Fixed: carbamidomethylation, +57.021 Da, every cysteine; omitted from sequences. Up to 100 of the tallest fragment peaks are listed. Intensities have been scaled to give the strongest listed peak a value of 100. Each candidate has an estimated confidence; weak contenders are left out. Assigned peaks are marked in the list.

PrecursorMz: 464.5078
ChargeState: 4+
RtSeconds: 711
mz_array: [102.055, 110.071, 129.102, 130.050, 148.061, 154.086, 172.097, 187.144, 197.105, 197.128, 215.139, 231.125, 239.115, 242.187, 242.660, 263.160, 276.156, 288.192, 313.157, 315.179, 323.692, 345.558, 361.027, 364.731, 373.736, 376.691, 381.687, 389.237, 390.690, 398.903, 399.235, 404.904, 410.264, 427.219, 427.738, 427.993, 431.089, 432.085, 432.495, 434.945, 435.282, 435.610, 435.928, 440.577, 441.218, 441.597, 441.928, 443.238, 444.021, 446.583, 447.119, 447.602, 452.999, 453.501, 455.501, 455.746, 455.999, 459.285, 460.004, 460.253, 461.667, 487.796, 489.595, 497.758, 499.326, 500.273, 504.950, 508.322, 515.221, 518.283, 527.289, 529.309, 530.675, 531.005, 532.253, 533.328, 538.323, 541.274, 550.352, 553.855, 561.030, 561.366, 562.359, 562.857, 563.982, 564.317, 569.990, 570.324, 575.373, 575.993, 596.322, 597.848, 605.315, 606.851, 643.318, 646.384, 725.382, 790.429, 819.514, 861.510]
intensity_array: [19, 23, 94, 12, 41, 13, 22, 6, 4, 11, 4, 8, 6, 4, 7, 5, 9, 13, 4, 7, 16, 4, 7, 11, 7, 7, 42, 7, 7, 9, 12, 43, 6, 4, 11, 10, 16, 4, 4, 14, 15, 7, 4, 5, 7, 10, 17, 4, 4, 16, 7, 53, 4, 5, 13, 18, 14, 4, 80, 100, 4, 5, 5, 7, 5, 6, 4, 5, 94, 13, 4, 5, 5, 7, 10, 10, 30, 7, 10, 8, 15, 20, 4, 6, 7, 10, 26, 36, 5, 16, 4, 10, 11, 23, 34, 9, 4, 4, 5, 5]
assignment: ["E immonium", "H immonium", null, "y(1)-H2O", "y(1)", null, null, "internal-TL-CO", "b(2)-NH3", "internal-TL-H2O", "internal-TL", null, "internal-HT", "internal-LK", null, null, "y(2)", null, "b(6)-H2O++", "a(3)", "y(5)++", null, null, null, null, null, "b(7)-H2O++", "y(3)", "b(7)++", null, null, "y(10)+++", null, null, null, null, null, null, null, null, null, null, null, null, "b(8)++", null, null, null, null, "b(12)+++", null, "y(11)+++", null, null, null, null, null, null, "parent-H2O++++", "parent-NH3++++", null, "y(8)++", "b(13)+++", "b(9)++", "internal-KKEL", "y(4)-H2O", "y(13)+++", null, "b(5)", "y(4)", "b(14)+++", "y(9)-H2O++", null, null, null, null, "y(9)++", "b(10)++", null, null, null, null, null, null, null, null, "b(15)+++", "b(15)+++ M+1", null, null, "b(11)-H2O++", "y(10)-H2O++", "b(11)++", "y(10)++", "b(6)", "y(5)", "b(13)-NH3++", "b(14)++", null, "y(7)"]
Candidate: GREGDKHTLSKKELKE, high, 99%
Modifications: none | Formula: C78H135N25O27 | Precursor error: +3.3 ppm | Protein match: Protein S100-A6 (S100A6, P06703) | Order not fixed by the main ion series: G1-E3, G4-D5

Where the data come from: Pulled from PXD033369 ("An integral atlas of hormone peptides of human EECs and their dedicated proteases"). Sample from Homo sapiens. The sample: genotype: wild type. Protease: none. Recorded on Orbitrap Exploris 480.